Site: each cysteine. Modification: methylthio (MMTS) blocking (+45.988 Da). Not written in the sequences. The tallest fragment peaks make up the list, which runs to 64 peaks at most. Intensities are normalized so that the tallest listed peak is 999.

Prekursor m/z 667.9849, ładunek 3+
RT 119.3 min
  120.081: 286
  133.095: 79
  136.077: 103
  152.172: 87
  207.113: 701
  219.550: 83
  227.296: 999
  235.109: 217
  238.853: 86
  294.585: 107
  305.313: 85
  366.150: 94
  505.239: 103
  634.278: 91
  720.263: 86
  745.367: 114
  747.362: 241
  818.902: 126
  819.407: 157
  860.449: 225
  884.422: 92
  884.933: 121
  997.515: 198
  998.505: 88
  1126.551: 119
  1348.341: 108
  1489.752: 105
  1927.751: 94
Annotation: 120.081 [imm. F], 136.077 [imm. Y], 207.113 [a2], 235.109 [b2], 366.150 [b3], 505.239 [y4], 634.278 [y5], 745.367 [y12^2], 747.362 [y6], 818.902 [y13^2], 819.407 [y13^2 iso1], 860.449 [y7], 884.422 [y14^2], 997.515 [y8], 1126.551 [y9], 1489.752 [y12]
Putative IDs:
  SFMFSYLEHILESQDR - secure, 99%
Modified residues: none
Elemental formula: C90H132N22O28S
Error: +1.3 ppm
Matched intensity: 60%
Order not fixed by the main ion series: S1-F2, S5-L7, S13-R16

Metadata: Organism(s): Arabidopsis thaliana. Recorded for this sample: strain: Col-0; material: seedlings, 7-day-old; extract: streptavidin pull-down of biotinylated proteins, on-bead trypsin digest. The peptides come from proteins digested with trypsin. Acquired on Orbitrap Exploris 480 with HCD.